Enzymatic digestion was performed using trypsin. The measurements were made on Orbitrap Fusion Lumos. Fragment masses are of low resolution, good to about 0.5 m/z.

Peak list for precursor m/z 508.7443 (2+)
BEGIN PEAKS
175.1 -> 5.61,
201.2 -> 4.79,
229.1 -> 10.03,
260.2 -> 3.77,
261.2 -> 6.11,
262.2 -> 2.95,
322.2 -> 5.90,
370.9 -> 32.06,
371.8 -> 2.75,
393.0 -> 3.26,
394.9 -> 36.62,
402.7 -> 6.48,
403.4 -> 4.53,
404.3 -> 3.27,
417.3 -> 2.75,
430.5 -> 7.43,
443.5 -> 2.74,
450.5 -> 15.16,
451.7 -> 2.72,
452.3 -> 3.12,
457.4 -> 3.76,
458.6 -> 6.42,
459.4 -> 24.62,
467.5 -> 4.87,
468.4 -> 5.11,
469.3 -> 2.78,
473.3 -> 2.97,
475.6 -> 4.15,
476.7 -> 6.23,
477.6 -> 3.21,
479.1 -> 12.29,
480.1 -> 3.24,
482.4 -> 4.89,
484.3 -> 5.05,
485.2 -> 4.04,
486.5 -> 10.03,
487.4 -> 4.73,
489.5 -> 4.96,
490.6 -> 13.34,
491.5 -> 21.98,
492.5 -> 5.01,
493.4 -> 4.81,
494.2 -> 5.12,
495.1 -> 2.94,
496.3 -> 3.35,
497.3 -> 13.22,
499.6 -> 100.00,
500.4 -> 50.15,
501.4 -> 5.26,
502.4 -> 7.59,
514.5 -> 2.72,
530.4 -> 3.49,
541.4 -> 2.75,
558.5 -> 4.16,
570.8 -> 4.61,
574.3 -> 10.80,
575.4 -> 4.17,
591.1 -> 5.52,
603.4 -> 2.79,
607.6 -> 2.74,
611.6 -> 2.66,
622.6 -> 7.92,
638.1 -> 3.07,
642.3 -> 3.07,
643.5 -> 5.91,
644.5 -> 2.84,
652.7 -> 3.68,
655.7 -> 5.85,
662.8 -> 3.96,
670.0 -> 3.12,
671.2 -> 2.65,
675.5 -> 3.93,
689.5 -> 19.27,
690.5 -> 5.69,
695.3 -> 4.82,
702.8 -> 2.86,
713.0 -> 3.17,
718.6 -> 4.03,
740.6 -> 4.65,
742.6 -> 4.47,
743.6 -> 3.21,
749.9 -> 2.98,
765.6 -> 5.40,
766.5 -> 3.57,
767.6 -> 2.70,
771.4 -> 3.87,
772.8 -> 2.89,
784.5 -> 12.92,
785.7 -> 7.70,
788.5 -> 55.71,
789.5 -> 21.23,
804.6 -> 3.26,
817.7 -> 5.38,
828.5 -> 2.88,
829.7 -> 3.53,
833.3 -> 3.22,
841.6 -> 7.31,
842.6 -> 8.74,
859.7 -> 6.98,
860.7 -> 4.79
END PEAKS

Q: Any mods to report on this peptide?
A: No, nothing to report.

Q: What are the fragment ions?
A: y3 (459.4); y4 (574.3); y5 (689.5); y6 (788.5); y6++ (394.9); b2 (229.1); b4 (443.5); b5 (558.5); b6 (695.3); b7 (842.6); y7-H2O++ (450.5); a2 (201.2); prec-H2O++ (499.6); y4 13C (575.4); y5 13C (690.5); y6 13C (789.5)

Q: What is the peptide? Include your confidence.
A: VEVDDHFR (99%)

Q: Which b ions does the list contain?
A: b2, b4, b5, b6 and b7.